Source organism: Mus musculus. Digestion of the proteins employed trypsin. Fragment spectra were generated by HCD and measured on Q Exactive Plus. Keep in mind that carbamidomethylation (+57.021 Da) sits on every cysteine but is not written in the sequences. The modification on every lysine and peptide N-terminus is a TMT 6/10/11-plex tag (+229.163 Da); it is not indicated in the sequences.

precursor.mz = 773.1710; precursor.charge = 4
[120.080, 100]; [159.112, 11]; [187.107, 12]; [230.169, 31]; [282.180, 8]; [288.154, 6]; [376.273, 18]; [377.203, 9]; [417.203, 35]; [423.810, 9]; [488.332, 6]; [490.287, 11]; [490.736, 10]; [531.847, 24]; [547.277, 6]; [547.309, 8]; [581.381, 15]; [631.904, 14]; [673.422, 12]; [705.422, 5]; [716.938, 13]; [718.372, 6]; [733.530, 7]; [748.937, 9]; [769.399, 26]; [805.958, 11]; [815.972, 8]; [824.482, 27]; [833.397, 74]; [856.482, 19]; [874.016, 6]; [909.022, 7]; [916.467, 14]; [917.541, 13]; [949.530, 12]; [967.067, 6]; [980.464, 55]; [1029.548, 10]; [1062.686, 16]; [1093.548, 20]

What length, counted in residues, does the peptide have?
Peptide length = 22 residues.

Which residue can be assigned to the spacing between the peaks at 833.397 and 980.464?
The difference is 147.067, which corresponds to phenylalanine (F), residue mass 147.068.

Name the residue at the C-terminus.
Lysine, symbol K.

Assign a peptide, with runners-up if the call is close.
M[Oxidation]LGGNDFLVSVTNSM[Oxidation]TVSELKK (0.99)

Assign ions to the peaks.
120.08 [immonium F] | 833.40 [b6] | 980.46 [b7] | 230.17 [intact tag] | 824.48 [y11-CH4SO²⁺] | 769.40 [b6-CH4SO] | 531.85 [y5²⁺] | 1093.55 [b8] | 856.48 [y11²⁺] | 376.27 [y1] | 1062.69 [y5] | 581.38 [y6²⁺] | 916.47 [b7-CH4SO] | 631.90 [y7²⁺] | 716.94 [y9-CH4SO²⁺] | 187.11 [int(VS)] | 673.42 [y8-CH4SO²⁺] | 949.53 [y13²⁺] | 805.96 [y10²⁺] | 159.11 [int(VS-CO)] | 490.29 [b2] | 1029.55 [b8-CH4SO] | 748.94 [y9²⁺] | 377.20 [b1] | 423.81 [y3²⁺] | 547.31 [b3] | 733.53 [y2] | 488.33 [y4²⁺] | 718.37 [b5] | 288.15 [int(SVT)] | 705.42 [y8²⁺]

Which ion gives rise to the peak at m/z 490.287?
It is b2 at m/z 490.287: the first 2 residues (ML), charge 1+.

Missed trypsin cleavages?
1 found, after K21.